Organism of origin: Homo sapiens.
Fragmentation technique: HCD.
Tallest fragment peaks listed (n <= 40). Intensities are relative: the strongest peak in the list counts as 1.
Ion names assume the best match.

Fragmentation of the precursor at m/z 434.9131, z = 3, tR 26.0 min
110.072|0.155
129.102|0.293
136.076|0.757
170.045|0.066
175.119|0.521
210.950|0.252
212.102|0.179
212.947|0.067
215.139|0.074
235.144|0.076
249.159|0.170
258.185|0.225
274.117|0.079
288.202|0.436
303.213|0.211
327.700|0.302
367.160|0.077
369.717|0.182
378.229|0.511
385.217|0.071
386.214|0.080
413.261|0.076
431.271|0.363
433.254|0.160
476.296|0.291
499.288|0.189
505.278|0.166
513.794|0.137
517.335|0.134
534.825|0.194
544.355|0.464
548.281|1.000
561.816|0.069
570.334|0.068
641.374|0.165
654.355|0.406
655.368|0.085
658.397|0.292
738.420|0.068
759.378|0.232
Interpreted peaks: 175.119 (y1), 303.213 (y2), 431.271 (y3), 544.355 (y4), 658.397 (y5), 378.229 (y6(2+)), 513.794 (y8(2+)), 570.334 (y9(2+)), 433.254 (b3), 548.281 (b4), 759.378 (b6), 413.261 (y3-H2O), 641.374 (y5-NH3), 738.420 (y6-NH3), 369.717 (y6-NH3(2+)), 505.278 (y8-NH3(2+)), 561.816 (y9-NH3(2+)), 249.159 (a2), 212.102 (internal-PN), 385.217 (internal-LRD), 136.076 (immonium Y)
Best candidate: YLRDPNLQKR
Probability correct: 99%
Modifications: none
Elemental formula: C57H95N19O16
Theoretical neutral mass: 1301.7204 Da
Precursor mass error: -2.3 ppm
Bond coverage: 9 of 9
Source protein: Acyl-coenzyme A thioesterase 8 (ACOT8, O14734)
Position in protein: 161-170